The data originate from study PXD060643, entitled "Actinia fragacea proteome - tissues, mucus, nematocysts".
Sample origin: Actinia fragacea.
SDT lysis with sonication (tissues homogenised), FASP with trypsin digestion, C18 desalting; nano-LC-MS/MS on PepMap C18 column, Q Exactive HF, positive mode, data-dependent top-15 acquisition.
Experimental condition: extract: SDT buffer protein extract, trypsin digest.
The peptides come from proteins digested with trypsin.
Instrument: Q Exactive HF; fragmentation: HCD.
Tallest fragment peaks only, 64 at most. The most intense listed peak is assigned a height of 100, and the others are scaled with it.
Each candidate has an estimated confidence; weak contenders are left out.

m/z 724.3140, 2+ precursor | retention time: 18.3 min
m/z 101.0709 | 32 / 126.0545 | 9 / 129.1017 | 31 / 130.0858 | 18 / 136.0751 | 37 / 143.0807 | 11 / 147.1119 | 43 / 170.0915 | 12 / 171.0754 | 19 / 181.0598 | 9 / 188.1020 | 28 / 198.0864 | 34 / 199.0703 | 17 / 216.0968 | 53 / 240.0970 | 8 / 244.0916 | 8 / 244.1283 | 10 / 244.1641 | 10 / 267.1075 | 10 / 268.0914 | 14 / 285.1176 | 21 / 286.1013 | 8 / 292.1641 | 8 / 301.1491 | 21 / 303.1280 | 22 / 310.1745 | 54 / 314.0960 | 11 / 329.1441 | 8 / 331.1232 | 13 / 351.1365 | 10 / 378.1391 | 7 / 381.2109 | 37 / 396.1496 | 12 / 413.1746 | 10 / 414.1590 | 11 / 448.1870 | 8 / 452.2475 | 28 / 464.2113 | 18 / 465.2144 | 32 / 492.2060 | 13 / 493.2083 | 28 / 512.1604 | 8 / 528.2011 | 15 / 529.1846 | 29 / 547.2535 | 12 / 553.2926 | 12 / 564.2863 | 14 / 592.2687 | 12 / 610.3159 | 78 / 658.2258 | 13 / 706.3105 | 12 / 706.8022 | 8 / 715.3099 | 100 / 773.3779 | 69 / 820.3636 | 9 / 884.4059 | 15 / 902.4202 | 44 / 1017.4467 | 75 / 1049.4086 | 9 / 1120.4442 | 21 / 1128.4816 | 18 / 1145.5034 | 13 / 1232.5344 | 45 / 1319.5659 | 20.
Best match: QSSQDEYGTAAYK
P(correct): 90%
PTMs: none
Formula: C61H90N16O25
Calculated monoisotopic mass: 1446.6263 Da
Precursor error: -8.9 ppm
Share of listed intensity explained: 78%
Source protein: Gelsolin-like protein 1 isoform X1 (LOC116300252, A0A6P8IE70)
Location: 101-113
Stretches of unproven order: none
Peak annotations: 147.1119 y1 +K | 310.1745 y2 +Y | 381.2109 y3 +A | 452.2475 y4 +A | 553.2926 y5 +T | 610.3159 y6 +G | 773.3779 y7 +Y | 902.4202 y8 +E | 1017.4467 y9 +D | 1145.5034 y10 +Q | 1232.5344 y11 +S | 1319.5659 y12 +S | 216.0968 b2 +QS | 303.1280 b3 +S | 129.1017 y1-H2O | 130.0858 y1-NH3 | 292.1641 y2-H2O | 884.4059 y8-H2O | 1128.4816 y10-NH3 | 198.0864 b2-H2O | 199.0703 b2-NH3 | 285.1176 b3-H2O | 286.1013 b3-NH3 | 413.1746 b4-H2O | 414.1590 b4-NH3 | 528.2011 b5-H2O | 529.1846 b5-NH3 | 658.2258 b6-NH3 | 1049.4086 b10-H2O | 1120.4442 b11-H2O | 101.0709 a1 | 188.1020 a2 | 715.3099 prec-H2O 2+ | 143.0807 internal AA | 244.0916 internal QD | 244.1283 internal TAA | 301.1491 internal GTAA | 331.1232 internal SQD | 136.0751 Y immonium